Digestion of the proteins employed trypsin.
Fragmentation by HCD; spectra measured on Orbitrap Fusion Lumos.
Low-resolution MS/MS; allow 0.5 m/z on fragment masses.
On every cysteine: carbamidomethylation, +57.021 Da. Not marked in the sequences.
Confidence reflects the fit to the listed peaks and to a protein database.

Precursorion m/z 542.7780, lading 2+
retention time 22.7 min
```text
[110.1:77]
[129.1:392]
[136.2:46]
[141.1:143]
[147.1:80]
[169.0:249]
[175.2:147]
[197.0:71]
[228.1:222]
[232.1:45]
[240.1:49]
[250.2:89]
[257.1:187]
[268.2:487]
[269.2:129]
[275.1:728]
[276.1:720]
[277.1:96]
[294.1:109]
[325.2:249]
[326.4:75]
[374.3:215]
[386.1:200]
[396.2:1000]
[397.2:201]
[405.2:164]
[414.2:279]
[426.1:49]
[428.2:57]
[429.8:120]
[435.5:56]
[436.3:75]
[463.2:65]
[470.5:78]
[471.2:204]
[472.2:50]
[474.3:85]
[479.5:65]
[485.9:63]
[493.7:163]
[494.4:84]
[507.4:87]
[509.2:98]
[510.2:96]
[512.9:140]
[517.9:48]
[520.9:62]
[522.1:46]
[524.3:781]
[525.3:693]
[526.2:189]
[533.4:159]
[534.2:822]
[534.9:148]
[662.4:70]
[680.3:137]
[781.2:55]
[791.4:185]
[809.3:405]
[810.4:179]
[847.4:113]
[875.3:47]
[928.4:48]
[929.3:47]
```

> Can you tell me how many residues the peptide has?
Length: 8 residues.

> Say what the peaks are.
| m/z | ion |
|---|---|
| 175.2 | y(1) |
| 534.2 | y(4) |
| 791.4 | y(6) |
| 396.2 | y(6) 2+ |
| 474.3 | y(7) 2+ |
| 294.1 | b(2) |
| 680.3 | b(5) |
| 809.3 | b(6) |
| 533.4 | b(4)-H2O |
| 405.2 | y(3) or b(3)-H2O |
| 810.4 | b(6) M+1 |

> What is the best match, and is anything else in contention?
HREKEETR
Certainty: 99%
Close rivals: n/a

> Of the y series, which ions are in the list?
y1, y4, y6 and y7.

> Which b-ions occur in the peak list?
b2, b5 and b6.